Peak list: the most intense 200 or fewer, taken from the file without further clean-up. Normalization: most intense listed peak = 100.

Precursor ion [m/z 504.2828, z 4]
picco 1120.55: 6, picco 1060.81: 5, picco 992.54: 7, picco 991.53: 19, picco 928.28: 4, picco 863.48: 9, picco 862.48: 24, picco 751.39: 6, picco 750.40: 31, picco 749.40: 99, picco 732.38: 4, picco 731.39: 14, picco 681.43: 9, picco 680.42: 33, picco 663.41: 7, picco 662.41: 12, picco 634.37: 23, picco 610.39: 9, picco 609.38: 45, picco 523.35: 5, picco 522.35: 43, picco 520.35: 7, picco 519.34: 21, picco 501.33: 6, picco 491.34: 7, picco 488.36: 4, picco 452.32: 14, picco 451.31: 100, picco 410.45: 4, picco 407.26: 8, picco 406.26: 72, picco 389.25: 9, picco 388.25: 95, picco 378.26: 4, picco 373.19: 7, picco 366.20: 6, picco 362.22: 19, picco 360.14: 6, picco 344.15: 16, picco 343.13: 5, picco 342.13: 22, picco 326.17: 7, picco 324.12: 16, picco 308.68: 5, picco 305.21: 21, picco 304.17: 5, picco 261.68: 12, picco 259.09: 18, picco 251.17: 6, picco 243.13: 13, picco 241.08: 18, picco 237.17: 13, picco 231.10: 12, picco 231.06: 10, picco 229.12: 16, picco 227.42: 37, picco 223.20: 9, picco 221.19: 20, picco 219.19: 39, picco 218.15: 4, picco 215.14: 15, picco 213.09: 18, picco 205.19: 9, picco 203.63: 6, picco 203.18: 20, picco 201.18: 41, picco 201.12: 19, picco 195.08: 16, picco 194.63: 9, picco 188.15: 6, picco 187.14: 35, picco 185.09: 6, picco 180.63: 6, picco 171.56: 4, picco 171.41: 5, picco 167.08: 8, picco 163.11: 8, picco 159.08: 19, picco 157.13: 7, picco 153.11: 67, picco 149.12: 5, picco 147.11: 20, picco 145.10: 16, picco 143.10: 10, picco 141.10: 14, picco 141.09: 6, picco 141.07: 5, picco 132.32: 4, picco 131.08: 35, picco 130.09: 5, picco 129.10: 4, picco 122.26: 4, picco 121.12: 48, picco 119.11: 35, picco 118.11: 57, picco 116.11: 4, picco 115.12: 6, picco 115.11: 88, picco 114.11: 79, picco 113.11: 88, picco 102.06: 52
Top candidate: [iTRAQ8plex]-TIDDLEETLASAK[iTRAQ8plex]
P(correct): 99%
Alternatives: none close
Modifications: an iTRAQ 8-plex tag on the N-terminus and an iTRAQ 8-plex tag on K13
Calculated mass: 2013.1091 Da
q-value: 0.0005
Species: Capra hircus
Matched peaks:
  102.06 imm(E)
  113.11 reporter
  114.11 reporter
  115.11 reporter
  115.12 reporter
  116.11 reporter
  118.11 reporter
  119.11 reporter
  121.12 reporter
  131.08 int AS-CO
  141.07 int AS-H2O
  159.08 int AS
  231.06 int DD
  261.68 y2(2+)
  305.21 cleaved tag
  378.26 a1
  388.25 y5-H2O(2+)
  406.26 b1
  407.26 b1 isotope
  451.31 y1
  452.32 y1 isotope
  491.34 a2
  501.33 b2-H2O
  519.34 b2
  520.35 b2 isotope
  522.35 y2
  523.35 y2 isotope
  609.38 y3
  610.39 y3 isotope
  634.37 b3
  662.41 y4-H2O
  663.41 y4-H2O isotope
  680.42 y4
  731.39 b4-H2O
  749.40 b4
  750.40 b4 isotope
  862.48 b5
  863.48 b5 isotope
  991.53 b6
  992.54 b6 isotope
  1120.55 b7

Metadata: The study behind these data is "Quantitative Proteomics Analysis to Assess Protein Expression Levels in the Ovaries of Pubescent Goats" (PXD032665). Source organism: Capra hircus. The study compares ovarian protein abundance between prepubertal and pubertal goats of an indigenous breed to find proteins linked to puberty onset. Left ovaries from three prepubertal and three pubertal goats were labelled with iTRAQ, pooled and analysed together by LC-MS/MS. Experimental condition: strain: Anhui white goat; material: ovary; itraq mix: prepubertal and pubertal ovaries. Enzyme: trypsin. What were the spectra measured on? Q Exactive HF.